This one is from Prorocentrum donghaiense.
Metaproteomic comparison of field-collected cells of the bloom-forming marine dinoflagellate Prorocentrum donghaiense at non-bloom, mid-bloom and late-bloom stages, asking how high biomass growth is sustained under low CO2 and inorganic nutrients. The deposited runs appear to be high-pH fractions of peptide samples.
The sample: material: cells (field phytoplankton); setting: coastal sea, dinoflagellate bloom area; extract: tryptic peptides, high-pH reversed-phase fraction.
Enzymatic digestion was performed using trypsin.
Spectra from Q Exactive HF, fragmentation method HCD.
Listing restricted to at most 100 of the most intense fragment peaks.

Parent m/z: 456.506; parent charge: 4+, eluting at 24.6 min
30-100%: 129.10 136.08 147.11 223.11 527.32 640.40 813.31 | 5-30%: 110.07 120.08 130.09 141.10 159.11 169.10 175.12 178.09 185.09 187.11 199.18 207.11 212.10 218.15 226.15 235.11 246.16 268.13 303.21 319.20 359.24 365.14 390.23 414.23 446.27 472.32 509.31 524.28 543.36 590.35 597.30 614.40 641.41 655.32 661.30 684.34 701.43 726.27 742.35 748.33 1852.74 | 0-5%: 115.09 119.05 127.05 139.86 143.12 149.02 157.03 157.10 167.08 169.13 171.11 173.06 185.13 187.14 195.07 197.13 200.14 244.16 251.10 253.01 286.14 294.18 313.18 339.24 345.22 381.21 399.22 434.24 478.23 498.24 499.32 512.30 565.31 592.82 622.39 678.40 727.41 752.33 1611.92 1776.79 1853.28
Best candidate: KPSTILIGDGNHSLATAK
Estimated confidence: 0.99
Elemental formula: C79H135N23O26
Calculated monoisotopic mass: 1821.9949 Da
Matched intensity: 35%
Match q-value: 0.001
Observed mass: 1821.995 Da
Residues the ladder does not order: K1-P2, I7-N11, S13-L14
Ions assigned:
110.07,imm. H
129.10,y(1)-H2O
130.09,y(1)-NH3
147.11,y(1)
157.10,b(3)++
187.11,y(4)-NH3++
200.14,y(2)-H2O
218.15,y(2)
226.15,b(2)
268.13,int(PST-H2O)
286.14,int(PST)
313.18,b(3)
319.20,y(3)
390.23,y(4)
399.22,int(PSTI)
414.23,b(4)
499.32,a(5)
509.31,b(5)-H2O
512.30,int(PSTIL)
527.32,b(5)
590.35,y(6)
622.39,b(6)-H2O
640.40,b(6)
727.41,y(7)